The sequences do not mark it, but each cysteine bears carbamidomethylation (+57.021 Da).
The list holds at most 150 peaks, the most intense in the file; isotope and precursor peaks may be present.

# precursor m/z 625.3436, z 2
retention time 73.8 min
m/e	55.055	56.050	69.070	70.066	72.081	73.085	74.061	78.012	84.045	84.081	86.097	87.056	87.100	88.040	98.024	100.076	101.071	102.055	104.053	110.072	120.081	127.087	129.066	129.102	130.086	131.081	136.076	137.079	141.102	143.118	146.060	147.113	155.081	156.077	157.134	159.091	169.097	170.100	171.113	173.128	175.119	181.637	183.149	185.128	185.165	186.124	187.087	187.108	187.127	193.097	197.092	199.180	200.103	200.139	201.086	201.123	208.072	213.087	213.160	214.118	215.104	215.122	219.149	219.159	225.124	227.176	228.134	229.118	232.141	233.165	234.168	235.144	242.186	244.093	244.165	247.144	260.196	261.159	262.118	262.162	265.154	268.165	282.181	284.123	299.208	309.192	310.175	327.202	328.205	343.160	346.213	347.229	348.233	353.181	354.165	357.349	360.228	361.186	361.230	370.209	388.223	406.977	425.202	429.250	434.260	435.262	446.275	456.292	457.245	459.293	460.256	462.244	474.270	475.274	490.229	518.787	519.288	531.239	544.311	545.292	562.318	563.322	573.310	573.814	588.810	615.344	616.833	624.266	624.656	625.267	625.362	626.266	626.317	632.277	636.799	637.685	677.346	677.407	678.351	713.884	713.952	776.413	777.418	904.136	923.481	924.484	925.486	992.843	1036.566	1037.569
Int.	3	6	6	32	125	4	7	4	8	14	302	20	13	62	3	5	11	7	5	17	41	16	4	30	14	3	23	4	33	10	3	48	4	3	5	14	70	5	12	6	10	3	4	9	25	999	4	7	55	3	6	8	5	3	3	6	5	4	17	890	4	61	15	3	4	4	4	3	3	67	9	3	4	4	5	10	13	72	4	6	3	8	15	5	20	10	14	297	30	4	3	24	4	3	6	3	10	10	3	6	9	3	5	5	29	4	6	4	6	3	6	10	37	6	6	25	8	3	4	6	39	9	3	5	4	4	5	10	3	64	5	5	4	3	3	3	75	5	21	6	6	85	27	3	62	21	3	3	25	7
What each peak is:
m/z 147.113: y1 +K
m/z 260.196: y2 +L
m/z 347.229: y3 +S
m/z 434.260: y4 +S
m/z 562.318: y5 +Q
m/z 677.346: y6 +D
m/z 776.413: y7 +V
m/z 923.481: y8 +F
m/z 462.244: y8²⁺
m/z 1036.566: y9 +I
m/z 518.787: y9²⁺
m/z 214.118: b2 +NV
m/z 327.202: b3 +I
m/z 474.270: b4 +F
m/z 129.102: y1-H2O
m/z 130.086: y1-NH3
m/z 242.186: y2-H2O
m/z 544.311: y5-H2O
m/z 545.292: y5-NH3
m/z 197.092: b2-NH3
m/z 309.192: b3-H2O
m/z 310.175: b3-NH3
m/z 457.245: b4-NH3
m/z 87.056: a1
m/z 186.124: a2
m/z 299.208: a3
m/z 446.275: a4
m/z 616.833: parent-NH3²⁺
m/z 173.128: int(SL-CO)
m/z 185.165: int(VI-CO)
m/z 187.108: int(VD-CO)
m/z 201.123: int(SL)
m/z 213.160: int(VI)
m/z 215.104: int(VD)
m/z 219.149: int(FV-CO)
m/z 233.165: int(IF-CO)
m/z 244.093: int(DQ)
m/z 247.144: int(FV)
m/z 261.159: int(IF)
m/z 343.160: int(VDQ)
m/z 360.228: int(VIF)
m/z 459.293: int(VIFV)
m/z 490.229: int(FVDQ)
m/z 72.081: V immonium
m/z 84.045: Q-NH3 immonium
m/z 84.081: K-NH3 immonium
m/z 86.097: L/I immonium
m/z 88.040: D immonium
m/z 101.071: Q immonium
m/z 120.081: F immonium
m/z 73.085: V immonium iso1
m/z 87.100: L/I immonium iso1
m/z 187.127: a2 iso1
m/z 215.122: b2 iso1
m/z 234.168: int(IF-CO) iso1
m/z 262.162: int(IF) iso1
m/z 328.205: b3 iso1
m/z 348.233: y3 iso1
m/z 361.230: int(VIF) iso1
m/z 435.262: y4 iso1
m/z 475.274: b4 iso1
m/z 519.288: y9²⁺ iso1
m/z 563.322: y5 iso1
m/z 678.351: y6 iso1
m/z 777.418: y7 iso1
m/z 924.484: y8 iso1
m/z 925.486: y8 iso2
m/z 1037.569: y9 iso1
Shortlist:
1. NVIFVDQSSLK | confident, 99%
Formula: C56H92N14O18
Error: +1.0 ppm
Share of listed intensity explained: 86%
Cleavages seen: 9 of 10
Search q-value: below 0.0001
Organism: Cryptococcus neoformans
Neutral mass: 1248.673 Da
Residues whose order the peaks leave open: N1-V2

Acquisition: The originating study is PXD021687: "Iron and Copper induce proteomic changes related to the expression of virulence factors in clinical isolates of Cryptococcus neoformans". Material from Cryptococcus neoformans VNI was analysed. Conditions of this sample: strain: clinical isolate 2807 (VNI); material: cytoplasmic protein extract of yeast cells; medium: minimal medium. The peptides result from digestion with trypsin. Mass spectrometer: Q Exactive HF.